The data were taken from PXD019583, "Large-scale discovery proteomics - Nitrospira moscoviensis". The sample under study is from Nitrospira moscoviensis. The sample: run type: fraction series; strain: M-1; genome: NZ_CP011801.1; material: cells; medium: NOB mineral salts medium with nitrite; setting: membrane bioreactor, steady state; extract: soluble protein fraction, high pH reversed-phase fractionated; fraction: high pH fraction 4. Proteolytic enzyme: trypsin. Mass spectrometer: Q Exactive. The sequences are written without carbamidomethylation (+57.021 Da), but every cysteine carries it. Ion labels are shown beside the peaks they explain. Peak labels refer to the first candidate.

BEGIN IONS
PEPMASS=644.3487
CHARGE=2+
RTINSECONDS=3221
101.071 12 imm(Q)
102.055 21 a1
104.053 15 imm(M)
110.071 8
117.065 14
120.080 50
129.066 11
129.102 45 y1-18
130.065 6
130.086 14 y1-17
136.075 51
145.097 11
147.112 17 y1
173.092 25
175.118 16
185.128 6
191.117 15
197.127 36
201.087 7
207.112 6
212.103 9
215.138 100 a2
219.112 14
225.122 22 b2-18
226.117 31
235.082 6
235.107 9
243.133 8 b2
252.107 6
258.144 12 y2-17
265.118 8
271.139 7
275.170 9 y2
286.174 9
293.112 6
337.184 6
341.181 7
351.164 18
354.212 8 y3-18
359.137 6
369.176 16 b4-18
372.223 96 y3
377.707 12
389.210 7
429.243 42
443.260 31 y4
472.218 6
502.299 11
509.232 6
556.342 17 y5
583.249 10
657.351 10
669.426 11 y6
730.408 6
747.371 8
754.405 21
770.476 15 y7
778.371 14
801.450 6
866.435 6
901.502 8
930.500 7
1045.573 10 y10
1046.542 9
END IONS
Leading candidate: EIGSMTILAPQK (confident)
Modifications: none | Elemental formula: C56H98N14O18S | Mass error: -5.9 ppm | Matched intensity: 45% | Protein match: Probable cytosol aminopeptidase (pepA, A0A0K2G6Y2) | Residues: 155-166 | Taxon: Nitrospira moscoviensis | Order not shown by the fragments: E1-I2, G3-M5